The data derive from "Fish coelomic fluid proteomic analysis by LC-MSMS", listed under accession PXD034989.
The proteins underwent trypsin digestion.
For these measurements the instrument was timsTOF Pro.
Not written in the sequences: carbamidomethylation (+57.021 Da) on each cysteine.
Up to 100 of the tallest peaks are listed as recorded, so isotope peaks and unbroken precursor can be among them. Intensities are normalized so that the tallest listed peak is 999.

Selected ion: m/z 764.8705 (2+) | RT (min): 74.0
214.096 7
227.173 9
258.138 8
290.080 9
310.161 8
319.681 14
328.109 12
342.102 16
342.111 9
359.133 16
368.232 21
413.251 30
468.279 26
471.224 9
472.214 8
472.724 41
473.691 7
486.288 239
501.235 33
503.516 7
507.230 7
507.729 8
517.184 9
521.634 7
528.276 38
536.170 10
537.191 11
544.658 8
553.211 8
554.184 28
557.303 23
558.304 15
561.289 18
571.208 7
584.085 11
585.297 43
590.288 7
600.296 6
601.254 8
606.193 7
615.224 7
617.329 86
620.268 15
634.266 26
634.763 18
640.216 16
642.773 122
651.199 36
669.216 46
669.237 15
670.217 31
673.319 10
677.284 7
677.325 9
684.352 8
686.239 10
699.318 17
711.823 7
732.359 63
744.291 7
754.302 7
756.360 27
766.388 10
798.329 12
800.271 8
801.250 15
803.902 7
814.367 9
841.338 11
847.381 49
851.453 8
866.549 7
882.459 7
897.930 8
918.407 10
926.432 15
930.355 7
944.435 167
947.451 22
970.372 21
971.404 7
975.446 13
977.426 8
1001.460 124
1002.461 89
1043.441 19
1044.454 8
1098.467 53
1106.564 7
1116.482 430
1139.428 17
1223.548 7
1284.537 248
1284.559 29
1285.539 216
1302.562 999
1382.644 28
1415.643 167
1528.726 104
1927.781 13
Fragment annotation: y4 = 486.288; y5 +M = 617.329; y6 +D = 732.359; y7 +D = 847.381; y8 +P = 944.435; y8(2+) = 472.724; y9 +G = 1001.460; y9(2+) = 501.235; y10 +D = 1116.482; y11 +W = 1302.562; y12 +L = 1415.643; b2 +IL = 227.173; b3 +W = 413.251; b4 +D = 528.276; b5 +G = 585.297; b9 = 1043.441; b12 +PLE = 1382.644; y4-18 = 468.279; y5-17 = 600.296; y8-18 = 926.432; y10-18 = 1098.467; y11-18 = 1284.559; y11-18(2+) = 642.773; y12-18(2+) = 699.318; a5 = 557.303; precursor-17(2+) = 756.360; precursor = 1528.726; int. PDD = 328.109; int. WDG = 359.133; int. MPLE = 471.224; int. LWDG = 472.214; a5 isotope = 558.304; y9 isotope = 1002.461
Likeliest peptide: ILWDGPDDMPLEK (99%)
Modified residues: none
Formula: C69H105N15O22S
Explained intensity: 72%